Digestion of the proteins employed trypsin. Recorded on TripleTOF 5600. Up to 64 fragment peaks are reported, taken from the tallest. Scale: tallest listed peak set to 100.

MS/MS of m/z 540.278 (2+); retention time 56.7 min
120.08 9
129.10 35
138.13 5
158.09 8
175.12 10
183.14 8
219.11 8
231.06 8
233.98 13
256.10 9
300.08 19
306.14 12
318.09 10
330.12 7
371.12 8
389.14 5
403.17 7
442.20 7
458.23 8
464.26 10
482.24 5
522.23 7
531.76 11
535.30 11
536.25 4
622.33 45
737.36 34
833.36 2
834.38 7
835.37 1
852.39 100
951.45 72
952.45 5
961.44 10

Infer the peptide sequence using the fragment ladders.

Converting the precursor at m/z 540.278 (2+) to neutral mass gives 1078.541 Da.

Starting from water plus a proton (19.018), the y series reads from the C-terminus:
y1 175.12: +156.10 = R
y? 464.26: +289.14 = an open gap
y? 535.30: +71.04 = A
y? 622.33: +87.03 = S
y? 737.36: +115.03 = D
y? 852.39: +115.03 = D
y? 951.45: +99.06 = V
Beyond the last y ion, up to the whole peptide (MH+): 128.10 = K

These steps get as far as KVDDSA<289.14>R, leaving the gaps open.

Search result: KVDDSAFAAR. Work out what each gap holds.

FAA accounts for the 289.14 gap (calc. 289.143).
Its calculated mass is 1078.541 Da, and the precursor gives 1078.541.

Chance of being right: 0.99
Labelled peaks:
m/z 120.08: imm(F)
m/z 158.09: y1-NH3
m/z 175.12: y1
m/z 219.11: int(AF)
m/z 231.06: int(DD)
m/z 306.14: int(SAF)
m/z 458.23: b4
m/z 464.26: y4
m/z 531.76: p-NH3 2+
m/z 535.30: y5
m/z 622.33: y6
m/z 737.36: y7
m/z 834.38: y8-H2O
m/z 835.37: y8-NH3
m/z 852.39: y8
m/z 951.45: y9